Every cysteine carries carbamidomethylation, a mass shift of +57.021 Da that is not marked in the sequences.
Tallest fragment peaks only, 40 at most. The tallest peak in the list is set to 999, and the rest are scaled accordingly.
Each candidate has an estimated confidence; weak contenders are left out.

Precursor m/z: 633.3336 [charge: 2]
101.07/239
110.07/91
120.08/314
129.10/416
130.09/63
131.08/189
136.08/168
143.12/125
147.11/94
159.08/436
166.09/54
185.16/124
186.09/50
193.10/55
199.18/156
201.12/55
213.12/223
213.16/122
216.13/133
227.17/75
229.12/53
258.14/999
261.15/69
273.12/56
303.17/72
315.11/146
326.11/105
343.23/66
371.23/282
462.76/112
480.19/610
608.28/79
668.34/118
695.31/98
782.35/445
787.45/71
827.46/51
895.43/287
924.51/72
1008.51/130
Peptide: SAVLISSKPGCF 99%
Chemical formula: C56H92N14O17S | Share of listed intensity explained: 70% | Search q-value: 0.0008 | Neutral mass: 1264.653 Da | Peptide ends: one end was not made by the enzyme | Residues the ladder does not order: S1-A2, P9-G10
Annotation:
imm(F)	120.08
a2	131.08
b2	159.08
y1	166.09
int VL-CO	185.16
int LI-CO	199.18
int IS	201.12
int VL	213.16
int SK	216.13
int LI	227.17
b3	258.14
int SSK	303.17
int PGC	315.11
y2	326.11
a4	343.23
b4	371.23
y4	480.19
y5	608.28
y6	695.31
y7	782.35
y8	895.43
y9	1008.51

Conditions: The sample: material: liver. The digest was prepared with trypsin. Peptides were fragmented with HCD.